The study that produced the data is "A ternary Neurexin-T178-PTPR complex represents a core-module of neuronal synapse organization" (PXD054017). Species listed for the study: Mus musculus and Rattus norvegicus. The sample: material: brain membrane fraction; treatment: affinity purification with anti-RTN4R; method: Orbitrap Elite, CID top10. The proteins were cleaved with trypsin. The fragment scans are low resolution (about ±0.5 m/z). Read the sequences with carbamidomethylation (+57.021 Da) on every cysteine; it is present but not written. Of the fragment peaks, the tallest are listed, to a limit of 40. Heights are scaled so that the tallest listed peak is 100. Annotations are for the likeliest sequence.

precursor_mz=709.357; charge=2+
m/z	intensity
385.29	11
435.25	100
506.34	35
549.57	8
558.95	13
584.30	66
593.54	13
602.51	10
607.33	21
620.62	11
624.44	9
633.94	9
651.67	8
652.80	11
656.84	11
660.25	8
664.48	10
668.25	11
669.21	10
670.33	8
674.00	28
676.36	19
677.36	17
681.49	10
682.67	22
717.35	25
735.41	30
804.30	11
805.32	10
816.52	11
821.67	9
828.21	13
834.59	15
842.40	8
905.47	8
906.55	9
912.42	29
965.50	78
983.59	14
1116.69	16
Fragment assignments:
| m/z | ion |
|---|---|
| 435.25 | y3+ +PYR |
| 506.34 | y4+ +A |
| 607.33 | y5+ +T |
| 735.41 | y6+ +Q |
| 834.59 | y7+ +V |
| 905.47 | y8+ +A |
| 385.29 | b3+ +[Formyl]-QVE |
| 584.30 | b5+ +QA |
| 912.42 | b8+ +VQT |
| 983.59 | b9+ +A |
| 965.50 | b9-H2O+ |
ID: [Formyl]-QVEQAVQTAPYR
How sure: highly likely, 90%
Could also be: none close
Modified residues: formylation on the N-terminus
Theoretical neutral mass: 1416.6997 Da
Matched intensity: 53%
Cleavages seen: 7 of 11
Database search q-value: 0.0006